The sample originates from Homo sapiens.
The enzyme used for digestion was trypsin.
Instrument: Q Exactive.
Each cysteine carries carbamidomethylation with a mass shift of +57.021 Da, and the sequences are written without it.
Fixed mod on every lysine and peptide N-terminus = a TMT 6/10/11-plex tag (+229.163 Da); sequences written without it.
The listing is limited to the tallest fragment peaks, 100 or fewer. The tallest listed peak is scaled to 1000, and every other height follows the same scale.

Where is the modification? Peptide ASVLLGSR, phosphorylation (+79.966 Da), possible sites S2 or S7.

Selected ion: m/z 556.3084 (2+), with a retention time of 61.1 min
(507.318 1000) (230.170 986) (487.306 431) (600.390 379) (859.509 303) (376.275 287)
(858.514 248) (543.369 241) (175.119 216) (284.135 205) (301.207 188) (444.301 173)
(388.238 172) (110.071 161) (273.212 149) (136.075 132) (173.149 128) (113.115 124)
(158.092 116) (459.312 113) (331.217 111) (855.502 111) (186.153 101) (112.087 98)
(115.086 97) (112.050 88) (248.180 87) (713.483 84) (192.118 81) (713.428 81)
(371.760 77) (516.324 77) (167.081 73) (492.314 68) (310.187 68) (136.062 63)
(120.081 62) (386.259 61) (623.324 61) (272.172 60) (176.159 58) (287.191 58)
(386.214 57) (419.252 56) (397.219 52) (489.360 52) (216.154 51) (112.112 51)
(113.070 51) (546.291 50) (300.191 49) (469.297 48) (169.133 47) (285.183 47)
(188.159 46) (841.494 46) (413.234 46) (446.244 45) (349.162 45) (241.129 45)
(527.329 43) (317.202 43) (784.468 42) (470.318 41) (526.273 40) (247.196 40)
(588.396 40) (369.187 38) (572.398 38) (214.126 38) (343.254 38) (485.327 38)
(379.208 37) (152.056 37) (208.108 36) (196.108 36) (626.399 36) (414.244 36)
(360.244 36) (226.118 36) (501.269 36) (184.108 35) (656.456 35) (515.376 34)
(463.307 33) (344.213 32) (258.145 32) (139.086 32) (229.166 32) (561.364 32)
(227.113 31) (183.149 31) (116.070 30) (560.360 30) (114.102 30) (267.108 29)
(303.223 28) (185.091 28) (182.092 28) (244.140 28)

Ion(s) b2 at 388.238, b3 at 487.306 and b4 at 600.390: match for S7, no match for S2. site: S7 | peptide: ASVLLGS[+79.9663]R.

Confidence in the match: 0.99
Assigned peaks: y1 = 175.119 | b1 = 301.207 | b2 = 388.238 | b3 = 487.306 | b4 = 600.390 | y1-NH3 = 158.092 | y2-H3PO4 = 244.140 | y4-H3PO4 = 414.244 | y5-H3PO4 = 527.329 | y6-H3PO4 = 626.399 | y7-H3PO4 = 713.428 | b3-H2O = 469.297 | a1 = 273.212 | a2 = 360.244 | a3 = 459.312 | a4 = 572.398 | p-H3PO4^2+ = 507.318 | internal SVL = 300.191 | immonium R-NH3 = 112.087 | intact tag = 230.170